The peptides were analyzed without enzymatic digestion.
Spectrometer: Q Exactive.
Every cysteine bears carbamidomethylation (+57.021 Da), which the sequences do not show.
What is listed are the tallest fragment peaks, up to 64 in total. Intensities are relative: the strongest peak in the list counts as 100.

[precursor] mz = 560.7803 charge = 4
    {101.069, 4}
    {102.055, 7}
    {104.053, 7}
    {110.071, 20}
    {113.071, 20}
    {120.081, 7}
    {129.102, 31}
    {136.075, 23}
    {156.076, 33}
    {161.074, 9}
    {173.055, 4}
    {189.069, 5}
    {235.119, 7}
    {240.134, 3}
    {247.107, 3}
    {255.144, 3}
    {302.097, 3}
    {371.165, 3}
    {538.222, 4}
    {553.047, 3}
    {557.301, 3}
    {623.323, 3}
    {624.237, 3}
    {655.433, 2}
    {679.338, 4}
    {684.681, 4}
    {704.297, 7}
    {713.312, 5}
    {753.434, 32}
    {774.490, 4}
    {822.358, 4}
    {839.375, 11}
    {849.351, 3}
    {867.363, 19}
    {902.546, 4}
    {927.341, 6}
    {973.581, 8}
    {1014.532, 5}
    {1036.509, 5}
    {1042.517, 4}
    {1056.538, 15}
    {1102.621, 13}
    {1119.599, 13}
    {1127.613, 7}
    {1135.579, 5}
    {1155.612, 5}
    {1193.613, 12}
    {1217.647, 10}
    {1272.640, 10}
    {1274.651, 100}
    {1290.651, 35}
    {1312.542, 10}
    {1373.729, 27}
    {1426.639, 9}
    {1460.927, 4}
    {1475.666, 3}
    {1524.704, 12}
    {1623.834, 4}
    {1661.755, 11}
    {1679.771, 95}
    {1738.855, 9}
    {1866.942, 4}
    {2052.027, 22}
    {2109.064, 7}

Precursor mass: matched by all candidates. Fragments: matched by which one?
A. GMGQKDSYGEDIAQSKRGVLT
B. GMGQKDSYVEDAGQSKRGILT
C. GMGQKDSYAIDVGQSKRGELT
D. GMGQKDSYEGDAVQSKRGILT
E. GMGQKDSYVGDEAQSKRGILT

Option E, GMGQKDSYVGDEAQSKRGILT. Matched ions (b and y): 9 for A, 12 for B, 9 for C, 11 for D and 15 for E.

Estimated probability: 99%
Annotation: 101.07 immonium Q, 102.06 y1-H2O, 104.05 immonium M, 136.08 immonium Y, 161.07 a2, 189.07 b2, 302.10 int(GDE), 684.68 y19³⁺, 704.30 b7, 774.49 y7, 839.38 a8, 849.35 b8-H2O, 867.36 b8, 902.55 y8, 973.58 y9, 1102.62 y10, 1217.65 y11, 1274.65 y12, 1373.73 y13, 1623.83 y15, 1738.86 y16, 1866.94 y17, 2052.03 y19